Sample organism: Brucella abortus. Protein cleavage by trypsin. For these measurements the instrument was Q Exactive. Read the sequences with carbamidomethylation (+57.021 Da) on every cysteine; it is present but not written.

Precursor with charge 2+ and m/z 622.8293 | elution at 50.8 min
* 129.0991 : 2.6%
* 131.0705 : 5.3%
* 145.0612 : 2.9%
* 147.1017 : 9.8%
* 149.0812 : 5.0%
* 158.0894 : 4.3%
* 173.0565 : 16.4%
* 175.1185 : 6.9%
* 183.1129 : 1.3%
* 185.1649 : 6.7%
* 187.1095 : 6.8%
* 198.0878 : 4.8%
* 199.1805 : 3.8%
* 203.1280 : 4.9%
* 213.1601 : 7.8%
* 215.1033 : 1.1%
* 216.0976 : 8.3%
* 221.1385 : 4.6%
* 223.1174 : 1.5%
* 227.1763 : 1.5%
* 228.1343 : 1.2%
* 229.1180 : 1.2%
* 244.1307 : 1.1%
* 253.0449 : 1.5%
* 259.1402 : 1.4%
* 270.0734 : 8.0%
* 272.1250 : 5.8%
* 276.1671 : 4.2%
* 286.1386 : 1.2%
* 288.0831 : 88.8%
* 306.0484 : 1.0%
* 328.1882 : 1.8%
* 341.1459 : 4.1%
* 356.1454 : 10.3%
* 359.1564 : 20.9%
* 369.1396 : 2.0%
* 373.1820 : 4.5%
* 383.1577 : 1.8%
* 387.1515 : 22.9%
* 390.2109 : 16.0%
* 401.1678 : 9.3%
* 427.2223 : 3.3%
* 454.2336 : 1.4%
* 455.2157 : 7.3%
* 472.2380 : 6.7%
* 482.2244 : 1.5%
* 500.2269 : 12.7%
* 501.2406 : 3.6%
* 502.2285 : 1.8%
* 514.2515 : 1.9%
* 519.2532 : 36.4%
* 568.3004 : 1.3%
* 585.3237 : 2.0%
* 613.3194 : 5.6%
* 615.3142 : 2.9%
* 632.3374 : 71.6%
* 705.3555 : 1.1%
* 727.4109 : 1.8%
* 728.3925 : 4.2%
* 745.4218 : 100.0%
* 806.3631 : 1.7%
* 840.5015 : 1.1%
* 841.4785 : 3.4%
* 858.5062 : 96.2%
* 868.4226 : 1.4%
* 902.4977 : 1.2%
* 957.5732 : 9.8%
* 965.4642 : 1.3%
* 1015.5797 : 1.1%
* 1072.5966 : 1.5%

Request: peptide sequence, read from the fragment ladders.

Precursor: m/z 622.8293; charge: 2+; neutral mass: 1243.644 Da.

Beginning at water plus a proton (19.018), read the y ions from the C-terminus:
y1 175.1185: +156.1007 = R
y2 276.1671: +101.0486 = T
y3 390.2109: +114.0438 = N
y4 519.2532: +129.0423 = E
y5 632.3374: +113.0842 = L/I
y6 745.4218: +113.0844 = L/I
y7 858.5062: +113.0844 = L/I
y8 957.5732: +99.0670 = V
y9 1072.5966: +115.0234 = D
Mass difference, last y ion to MH+: 172.05 = possibly D + G (order not shown)

b series, reading in from the N-terminus, initial value a proton (1.007):
b2 173.0565: +172.0492 = possibly D + G (order not shown)
b3 288.0831: +115.0266 = D
b4 387.1515: +99.0684 = V
b6 613.3194: +226.1679 = maybe L/I + L/I

Result: [172.0492]DVLLLENTR, incomplete where a mass is shown. Each L may be isoleucine.

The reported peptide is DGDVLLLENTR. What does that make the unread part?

172.0492 = DG (calculated 172.048)
Peptide mass: 1243.641 Da (calculated).

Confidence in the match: near certain
Ion assignments: 745.4218 y6; 858.5062 y7; 288.0831 b3; 632.3374 y5; 519.2532 y4; 387.1515 b4; 359.1564 a4; 173.0565 b2; 390.2109 y3; 957.5732 y8; 216.0976 int(NT); 270.0734 b3-H2O; 213.1601 int(VL); 175.1185 y1; 187.1095 int(DV-CO); 185.1649 int(VL-CO); 272.1250 int(GDV); 613.3194 b6; 198.0878 int(NT-H2O); 373.1820 y3-NH3; 276.1671 y2; 728.3925 y6-NH3; 199.1805 int(LL-CO); 501.2406 y4-H2O; 841.4785 y7-NH3; 615.3142 y5-NH3; 145.0612 a2; 369.1396 b4-H2O; 585.3237 a6; 502.2285 y4-NH3; 328.1882 int(DVL); 727.4109 y6-H2O; 482.2244 b5-H2O; 227.1763 int(LL); 1072.5966 y9; 259.1402 y2-NH3; 215.1033 int(DV); 840.5015 y7-H2O